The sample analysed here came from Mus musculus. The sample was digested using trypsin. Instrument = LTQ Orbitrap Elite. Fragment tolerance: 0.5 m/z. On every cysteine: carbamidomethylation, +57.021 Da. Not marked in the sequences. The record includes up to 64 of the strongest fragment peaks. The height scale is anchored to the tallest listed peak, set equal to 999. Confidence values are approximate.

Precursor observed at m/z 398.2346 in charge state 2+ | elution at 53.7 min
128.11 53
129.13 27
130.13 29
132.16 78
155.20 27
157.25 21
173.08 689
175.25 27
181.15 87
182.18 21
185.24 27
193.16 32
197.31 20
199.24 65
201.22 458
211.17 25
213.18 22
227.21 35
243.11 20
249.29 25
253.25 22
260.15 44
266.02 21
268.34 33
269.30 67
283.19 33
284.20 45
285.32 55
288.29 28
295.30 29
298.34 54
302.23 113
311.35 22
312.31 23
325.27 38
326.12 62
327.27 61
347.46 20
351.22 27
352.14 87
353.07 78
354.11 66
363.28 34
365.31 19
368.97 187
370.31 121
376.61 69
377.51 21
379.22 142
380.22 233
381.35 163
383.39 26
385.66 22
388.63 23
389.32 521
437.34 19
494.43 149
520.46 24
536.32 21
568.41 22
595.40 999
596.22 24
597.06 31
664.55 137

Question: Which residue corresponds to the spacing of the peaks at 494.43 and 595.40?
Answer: The spacing comes out at 100.97. That corresponds to threonine (T), residue mass 101.05.

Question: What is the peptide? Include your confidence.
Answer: SITFSKL (confidence 95%)

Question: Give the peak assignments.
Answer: 132.16 -> y1, 173.08 -> a2, 201.22 -> b2, 284.20 -> b3-H2O, 302.23 -> b3, 389.32 -> precursor-H2O 2+, 494.43 -> y4, 536.32 -> b5, 595.40 -> y5, 596.22 -> y5 isotope, 664.55 -> b6

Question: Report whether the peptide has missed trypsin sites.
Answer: Missed cleavages: 1; C-terminal to K6.